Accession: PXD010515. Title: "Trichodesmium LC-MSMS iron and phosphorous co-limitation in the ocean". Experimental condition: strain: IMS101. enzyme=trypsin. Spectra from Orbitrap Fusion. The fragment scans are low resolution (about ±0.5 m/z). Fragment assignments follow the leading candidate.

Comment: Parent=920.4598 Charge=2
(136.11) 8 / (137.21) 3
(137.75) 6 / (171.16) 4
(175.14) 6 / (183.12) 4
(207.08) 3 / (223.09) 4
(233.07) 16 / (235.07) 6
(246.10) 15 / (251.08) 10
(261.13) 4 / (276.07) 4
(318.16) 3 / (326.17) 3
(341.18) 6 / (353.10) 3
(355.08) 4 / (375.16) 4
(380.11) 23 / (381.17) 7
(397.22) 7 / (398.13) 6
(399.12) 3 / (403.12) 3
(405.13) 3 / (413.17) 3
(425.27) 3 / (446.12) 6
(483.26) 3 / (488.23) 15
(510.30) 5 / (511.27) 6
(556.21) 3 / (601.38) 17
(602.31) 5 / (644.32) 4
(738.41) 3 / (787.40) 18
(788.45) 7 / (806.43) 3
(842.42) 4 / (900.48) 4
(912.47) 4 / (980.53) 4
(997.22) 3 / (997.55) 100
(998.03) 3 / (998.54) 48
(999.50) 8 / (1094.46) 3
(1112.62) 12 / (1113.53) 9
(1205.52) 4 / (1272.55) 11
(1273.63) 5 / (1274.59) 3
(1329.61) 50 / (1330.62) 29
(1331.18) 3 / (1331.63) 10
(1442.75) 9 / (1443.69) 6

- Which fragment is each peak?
  y1 +R = 175.14; y2 +A = 246.10; y3 +E = 375.16; y4 +L = 488.23; y5 +I = 601.38; y6 +W = 787.40; y7 +L = 900.48; y8 +P = 997.55; y9 +D = 1112.62; y10 +C[+57.0215] = 1272.55; y11 +G = 1329.61; y12 +L = 1442.75; b2 +YS = 251.08; b3 +F = 398.13; b4 +L = 511.27; y8-NH3 = 980.53; b2-H2O = 233.07; b3-H2O = 380.11; a2 = 223.09; a4 = 483.26; b3-H2O isotope = 381.17; y5 isotope = 602.31; y6 isotope = 788.45; y9 isotope = 1113.53; y10 isotope = 1273.63; y11 isotope = 1330.62; y12 isotope = 1443.69

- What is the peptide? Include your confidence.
  1. YSFLGC[+57.0215]DPLWILEAR, 99%

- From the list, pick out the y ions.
  y1, y2, y3, y4, y5, y6, y7, y8, y9, y10, y11 and y12.

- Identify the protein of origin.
  Anthranilate synthase component 1 (trpE, Q10Y36), residues 61 to 75.